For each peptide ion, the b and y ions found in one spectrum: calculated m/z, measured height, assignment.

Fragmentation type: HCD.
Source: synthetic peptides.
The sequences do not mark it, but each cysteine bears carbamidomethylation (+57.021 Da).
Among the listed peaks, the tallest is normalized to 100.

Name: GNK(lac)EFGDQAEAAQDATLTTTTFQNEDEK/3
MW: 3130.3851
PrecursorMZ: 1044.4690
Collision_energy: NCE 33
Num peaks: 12
147.11 28 y1
276.16 26 y2
372.19 100 b3
391.18 30 y3
501.23 52 b4
634.27 43 y5
762.33 26 y6
909.39 62 y7
1010.44 61 y8
1111.49 65 y9
1212.54 71 y10
1313.59 62 y11

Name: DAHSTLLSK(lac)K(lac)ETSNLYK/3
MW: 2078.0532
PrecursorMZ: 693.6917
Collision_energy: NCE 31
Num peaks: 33
147.11 58 y1
310.18 60 y2
324.13 18 b3
363.20 2 y6++
411.16 17 b4
413.21 5 b8++
423.26 9 y3
427.72 3 y7++
512.21 23 b5
527.77 2 y8++
537.30 16 y4
613.32 3 b10++
624.34 31 y5
625.29 58 b6
627.83 11 y9++
671.35 5 y10++
677.85 1 b11++
725.38 52 y6
728.37 7 b12++
738.38 51 b7
825.41 35 b8
854.43 100 y7
878.47 1 y14++
885.45 5 b15++
947.00 2 y15++
966.98 1 b16++
1025.53 24 b9
1054.54 82 y8
1225.64 5 b10
1254.66 11 y9
1341.69 9 y10
1354.68 1 b11
1656.81 2 b14

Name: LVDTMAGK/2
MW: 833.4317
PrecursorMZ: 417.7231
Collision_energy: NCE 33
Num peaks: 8
147.11 18 y1
204.13 54 y2
213.16 18 b2
275.17 79 y3
406.21 24 y4
507.26 34 y5
622.29 100 y6
721.35 40 y7

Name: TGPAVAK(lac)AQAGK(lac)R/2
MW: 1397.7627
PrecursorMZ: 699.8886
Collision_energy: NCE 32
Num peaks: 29
159.08 4 b2
175.12 20 y1
256.13 19 b3
327.17 27 b4
375.24 3 y2
384.72 1 b8++
426.23 24 b5
432.26 7 y3
448.75 1 b9++
487.27 3 y8++
497.27 7 b6
503.29 12 y4
536.81 1 y9++
612.83 1 b12++
620.85 23 y11++
631.35 18 y5
649.36 4 y12++
697.39 8 b7
702.39 32 y6
768.43 1 b8
896.48 2 b9
902.51 36 y7
967.52 1 b10
973.54 100 y8
1024.54 1 b11
1072.61 28 y9
1143.65 7 y10
1224.66 2 b12
1240.70 1 y11

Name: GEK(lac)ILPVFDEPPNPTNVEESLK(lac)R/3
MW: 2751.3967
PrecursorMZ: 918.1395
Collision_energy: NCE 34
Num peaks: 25
175.12 22 y1
187.07 4 b2
375.24 6 y2
387.19 68 b3
488.32 3 y3
500.27 25 b4
575.35 12 y4
613.36 10 b5
622.83 7 y10++
704.39 11 y5
728.38 6 y12++
776.90 100 y13++
803.41 2 b14++
809.48 5 b7
833.44 18 y6
932.50 12 y7
1046.55 11 y8
1070.53 2 y18++
1147.60 7 y9
1200.61 4 b10
1244.65 51 y10
1358.69 9 y11
1455.74 27 y12
1552.80 22 y13
1681.84 2 y14

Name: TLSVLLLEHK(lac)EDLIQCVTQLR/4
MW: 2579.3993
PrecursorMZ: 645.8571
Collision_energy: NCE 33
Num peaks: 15
175.12 17 y1
215.14 100 b2
302.17 23 b3
401.24 8 b4
416.26 4 y3
514.32 14 b5
521.96 7 b13+++
559.65 15 b14+++
614.31 4 y14+++
627.41 6 b6
760.42 42 y18+++
782.44 57 b13++
838.98 69 b14++
1245.66 6 y10
1374.70 4 y11

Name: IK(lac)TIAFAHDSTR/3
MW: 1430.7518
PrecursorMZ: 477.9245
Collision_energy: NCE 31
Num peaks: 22
175.12 11 y1
276.17 1 y2
308.15 2 y5++
314.21 3 b2
343.66 1 y6++
363.20 2 y3
409.24 1 b7++
415.26 2 b3
452.72 3 y8++
477.77 1 b8++
478.23 100 y4
509.26 1 y9++
559.78 1 y10++
599.38 1 b5
615.28 6 y5
629.33 1 b11++
659.84 2 y11++
686.32 3 y6
817.48 1 b7
833.39 2 y7
904.43 4 y8
1017.51 1 y9

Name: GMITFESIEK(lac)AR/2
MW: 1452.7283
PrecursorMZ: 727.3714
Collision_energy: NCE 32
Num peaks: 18
175.12 36 y1
189.07 66 b2
246.16 16 y2
302.15 27 b3
388.22 5 y6++
403.20 15 b4
446.27 25 y3
550.27 7 b5
575.31 50 y4
679.31 2 b6
688.40 27 y5
766.34 1 b7
775.43 100 y6
904.47 79 y7
1051.54 84 y8
1152.59 89 y9
1208.59 1 b10
1265.67 15 y10

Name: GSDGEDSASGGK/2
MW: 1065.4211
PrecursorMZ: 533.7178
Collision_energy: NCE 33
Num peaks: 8
145.06 33 b2
147.11 22 y1
204.13 2 y2
260.09 23 b3
261.16 20 y3
404.18 18 y9++
807.35 100 y9
922.37 91 y10

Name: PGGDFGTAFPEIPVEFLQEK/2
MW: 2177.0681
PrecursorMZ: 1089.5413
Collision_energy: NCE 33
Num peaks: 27
147.11 9 y1
155.08 8 b2
212.10 18 b3
276.16 9 y2
327.13 97 b4
404.21 13 y3
474.20 24 b5
517.30 19 y4
531.22 14 b6
632.27 11 b7
664.37 31 y5
703.30 21 b8
793.41 19 y6
850.37 24 b9
892.48 5 y7
989.53 100 y8
1076.47 11 b11
1102.61 15 y9
1189.55 18 b12
1231.66 5 y10
1328.71 85 y11
1385.67 2 b14
1475.78 17 y12
1514.72 2 b15
1546.82 8 y13
1647.86 5 y14
1704.88 4 y15

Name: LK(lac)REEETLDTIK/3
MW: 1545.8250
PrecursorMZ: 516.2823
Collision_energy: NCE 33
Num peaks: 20
147.11 100 y1
235.66 4 b3++
260.20 10 y2
314.21 10 b2
361.24 13 y3
476.27 18 y4
479.75 5 b7++
589.36 15 y5
593.80 6 b9++
599.35 17 b4
617.32 18 y10++
644.32 6 b10++
690.40 14 y6
717.38 43 y11++
728.39 9 b5
819.45 11 y7
857.44 15 b6
958.48 15 b7
1186.59 5 b9
1287.64 7 b10

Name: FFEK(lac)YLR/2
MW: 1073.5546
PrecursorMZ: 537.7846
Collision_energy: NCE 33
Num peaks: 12
175.12 14 y1
288.20 7 y2
295.14 12 b2
326.19 1 y4++
390.72 1 y5++
424.19 1 b3
451.27 19 y3
464.25 4 y6++
624.30 1 b4
651.38 38 y4
780.43 100 y5
927.49 40 y6

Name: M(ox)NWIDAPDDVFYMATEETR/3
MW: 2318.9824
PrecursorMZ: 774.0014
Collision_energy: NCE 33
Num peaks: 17
175.12 42 y1
262.09 22 b2
276.17 32 y2
405.21 14 y3
448.16 43 b3
534.25 26 y4
561.25 20 b4
635.30 63 y5
676.28 12 b5
706.34 100 y6
747.31 31 b6
837.38 98 y7
1000.44 98 y8
1074.42 26 b9
1147.51 50 y9
1173.49 24 b10
1320.56 10 b11